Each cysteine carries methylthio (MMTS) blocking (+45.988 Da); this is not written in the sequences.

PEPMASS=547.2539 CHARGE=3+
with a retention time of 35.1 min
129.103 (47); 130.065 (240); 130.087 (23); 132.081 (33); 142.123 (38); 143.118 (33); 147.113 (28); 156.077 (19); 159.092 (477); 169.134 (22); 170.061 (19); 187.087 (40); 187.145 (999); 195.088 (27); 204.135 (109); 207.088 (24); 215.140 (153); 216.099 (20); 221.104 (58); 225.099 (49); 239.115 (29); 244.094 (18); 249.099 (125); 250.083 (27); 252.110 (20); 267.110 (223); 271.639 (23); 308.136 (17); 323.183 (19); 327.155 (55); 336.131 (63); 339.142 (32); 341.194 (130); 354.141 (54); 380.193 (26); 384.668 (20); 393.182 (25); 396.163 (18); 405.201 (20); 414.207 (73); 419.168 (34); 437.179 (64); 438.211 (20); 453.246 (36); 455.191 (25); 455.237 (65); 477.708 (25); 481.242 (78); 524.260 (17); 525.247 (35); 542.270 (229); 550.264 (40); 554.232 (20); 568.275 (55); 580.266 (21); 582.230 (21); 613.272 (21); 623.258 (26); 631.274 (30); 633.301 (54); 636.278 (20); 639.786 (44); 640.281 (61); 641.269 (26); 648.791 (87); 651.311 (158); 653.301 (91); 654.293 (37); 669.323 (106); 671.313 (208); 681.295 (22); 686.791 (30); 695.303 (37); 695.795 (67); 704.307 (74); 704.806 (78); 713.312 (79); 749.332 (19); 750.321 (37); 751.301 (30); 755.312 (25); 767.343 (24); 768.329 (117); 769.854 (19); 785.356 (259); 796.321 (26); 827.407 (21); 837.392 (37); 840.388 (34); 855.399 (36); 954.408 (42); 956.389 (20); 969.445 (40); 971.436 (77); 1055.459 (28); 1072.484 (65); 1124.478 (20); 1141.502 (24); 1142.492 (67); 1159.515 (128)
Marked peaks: 147.113 [y1]; 204.135 [y2]; 341.194 [y3]; 455.237 [y4]; 542.270 [y5]; 271.639 [y5^2]; 671.313 [y6]; 785.356 [y7]; 393.182 [y7^2]; 971.436 [y8]; 1072.484 [y9]; 1159.515 [y10]; 580.266 [y10^2]; 648.791 [y11^2]; 713.312 [y12^2]; 769.854 [y13^2]; 215.140 [b2]; 481.242 [b4]; 568.275 [b5]; 669.323 [b6]; 855.399 [b7]; 969.445 [b8]; 129.103 [y1-18]; 130.087 [y1-17]; 323.183 [y3-18]; 438.211 [y4-17]; 524.260 [y5-18]; 525.247 [y5-17]; 653.301 [y6-18]; 654.293 [y6-17]; 327.155 [y6-18^2]; 767.343 [y7-18]; 768.329 [y7-17]; 384.668 [y7-17^2]; 954.408 [y8-17]; 477.708 [y8-17^2]; 1055.459 [y9-17]; 1141.502 [y10-18]; 1142.492 [y10-17]; 639.786 [y11-18^2]; 640.281 [y11-17^2]; 704.307 [y12-18^2]; 704.806 [y12-17^2]; 550.264 [b5-18]; 651.311 [b6-18]; 837.392 [b7-18]; 187.145 [a2]; 453.246 [a4]; 827.407 [a7]; 195.088 [internal-HG]; 207.088 [internal-HS-18]; 216.099 [internal-NE-28]; 225.099 [internal-HS]; 239.115 [internal-EH-28]; 244.094 [internal-NE]; 249.099 [internal-EH-18]; 252.110 [internal-NH]; 267.110 [internal-EH]; 336.131 [internal-EHS-18]; 339.142 [internal-SNH]; 354.141 [internal-EHS]; 380.193 [internal-IEH]; 396.163 [internal-SNHG]; 455.191 [internal-EHST]; 159.092 [immonium W]
Peptide candidates:
1) TIEHSTWNESNHGK - 0.99
Precursor error: +0.7 ppm
Share of listed intensity explained: 81%
Bond coverage: 13 of 13
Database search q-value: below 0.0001
Measured neutral mass: 1638.740 Da
Specificity: one end was not made by the enzyme

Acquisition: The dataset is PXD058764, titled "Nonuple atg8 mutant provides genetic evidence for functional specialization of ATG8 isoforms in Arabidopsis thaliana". Organism(s): Arabidopsis thaliana. Sample details: strain: Col-0; material: seedlings, 7-day-old; extract: streptavidin pull-down of biotinylated proteins, on-bead trypsin digest. Proteolytic enzyme: trypsin. Recorded with HCD fragmentation (instrument: Orbitrap Exploris 480).